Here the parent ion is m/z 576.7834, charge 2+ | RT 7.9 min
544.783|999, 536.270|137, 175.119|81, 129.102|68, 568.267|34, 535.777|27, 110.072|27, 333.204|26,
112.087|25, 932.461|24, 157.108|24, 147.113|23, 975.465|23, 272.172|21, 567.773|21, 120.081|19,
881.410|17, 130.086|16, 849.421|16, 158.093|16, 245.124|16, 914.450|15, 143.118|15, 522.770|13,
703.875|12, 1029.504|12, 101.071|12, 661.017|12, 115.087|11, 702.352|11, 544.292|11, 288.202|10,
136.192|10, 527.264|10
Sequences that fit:
- RM(ox)FGGPGTASR, probable
Elemental formula: C47H77N17O15S
Calculated monoisotopic mass: 1151.5506 Da
Error: +1.4 ppm
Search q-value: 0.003
From protein: Vimentin (VIM, P08670)
Taxon: Homo sapiens
Observed mass: 1151.552 Da
Order not shown by the fragments: R1-M2, G4-S10
Annotated peaks:
* 112.087 = Imm-R-NH3
* 120.081 = Imm-F
* 157.108 = y1-H2O+
* 158.093 = y1-NH3+
* 175.119 = y1+
* 245.124 = y2-NH3+
* 544.783 = precursor-CH4SO++
* 567.773 = precursor-H2O++
* 568.267 = precursor-NH3++
* 702.352 = y8+
* 849.421 = y9+
* 914.450 = b10-CH4SO+
* 932.461 = y10-CH4SO+

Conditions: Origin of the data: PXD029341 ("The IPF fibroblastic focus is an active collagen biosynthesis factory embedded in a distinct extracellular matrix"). Sample source (organism): Homo sapiens. Experimental condition: material: lung tissue, laser capture microdissected; clinical group: non-fibrotic control. The digest was prepared with trypsin. MS2 spectra: HCD, acquired on Q Exactive HF.